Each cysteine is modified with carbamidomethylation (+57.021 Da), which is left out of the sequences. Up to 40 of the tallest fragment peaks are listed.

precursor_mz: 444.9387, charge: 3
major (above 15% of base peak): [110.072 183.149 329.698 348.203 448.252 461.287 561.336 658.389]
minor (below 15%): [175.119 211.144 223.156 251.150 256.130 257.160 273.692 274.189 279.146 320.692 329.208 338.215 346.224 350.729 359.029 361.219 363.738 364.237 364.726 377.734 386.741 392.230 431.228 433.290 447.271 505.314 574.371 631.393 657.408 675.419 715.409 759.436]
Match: PIHILTPISSVR (0.90)
PTMs: none; Monoisotopic mass: 1331.7925 Da; Intensity explained: 86%; Neutral mass: 1331.794 Da
Matched peaks:
175.119,y1
274.189,y2
361.219,y3
448.252,y4
561.336,y5
658.389,y6
329.698,y6²⁺
759.436,y7
211.144,b2
348.203,b3
461.287,b4
574.371,b5
675.419,b6
338.215,b6²⁺
386.741,b7²⁺
257.160,y2-NH3
431.228,y4-NH3
320.692,y6-H2O²⁺
657.408,b6-H2O
329.208,b6-H2O²⁺
377.734,b7-H2O²⁺
183.149,a2
433.290,a4
223.156,internal-IH-CO
251.150,internal-IH
364.237,internal-IHI
110.072,imm. H

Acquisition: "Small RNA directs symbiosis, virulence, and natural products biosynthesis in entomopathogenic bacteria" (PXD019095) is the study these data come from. The origin of the sample is Photorhabdus laumondii. Proteins were subjected to digestion with trypsin. MS instrument: Q Exactive.